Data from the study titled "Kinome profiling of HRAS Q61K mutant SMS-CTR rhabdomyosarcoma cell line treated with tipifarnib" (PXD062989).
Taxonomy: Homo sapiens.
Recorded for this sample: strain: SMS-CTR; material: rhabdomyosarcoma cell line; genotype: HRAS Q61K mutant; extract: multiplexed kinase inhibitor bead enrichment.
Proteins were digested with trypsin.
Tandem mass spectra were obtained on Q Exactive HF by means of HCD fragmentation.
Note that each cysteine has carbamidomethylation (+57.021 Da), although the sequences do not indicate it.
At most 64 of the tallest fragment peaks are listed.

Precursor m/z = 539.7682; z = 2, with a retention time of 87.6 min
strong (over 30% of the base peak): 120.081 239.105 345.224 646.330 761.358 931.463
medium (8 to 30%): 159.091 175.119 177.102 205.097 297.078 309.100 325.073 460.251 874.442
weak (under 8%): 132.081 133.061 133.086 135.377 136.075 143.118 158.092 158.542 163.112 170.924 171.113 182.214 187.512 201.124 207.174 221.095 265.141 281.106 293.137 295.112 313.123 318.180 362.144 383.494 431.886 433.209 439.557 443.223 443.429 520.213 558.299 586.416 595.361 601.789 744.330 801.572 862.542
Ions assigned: 175.119 -> y1 +R, 345.224 -> y3 +GL, 460.251 -> y4 +D, 646.330 -> y5 +W, 761.358 -> y6 +D, 874.442 -> y7 +L, 931.463 -> y8 +G, 205.097 -> b2 +FG, 318.180 -> b3 +L, 433.209 -> b4 +D, 158.092 -> y1-NH3, 443.223 -> y4-NH3, 744.330 -> y6-NH3, 177.102 -> a2, 143.118 -> internal GL-CO, 171.113 -> internal GL, 120.081 -> imm F, 159.091 -> imm W
Shortlist: {"FGLDWDGLR": "firm, 99%"}
Formula: C50H71N13O14
Mass error: -2.3 ppm
Share of listed intensity explained: 66%
Cleavages seen: 7 of 8
Protein: Myotonin-protein kinase (DMPK, Q09013)
Order not fixed by the main ion series: G7-L8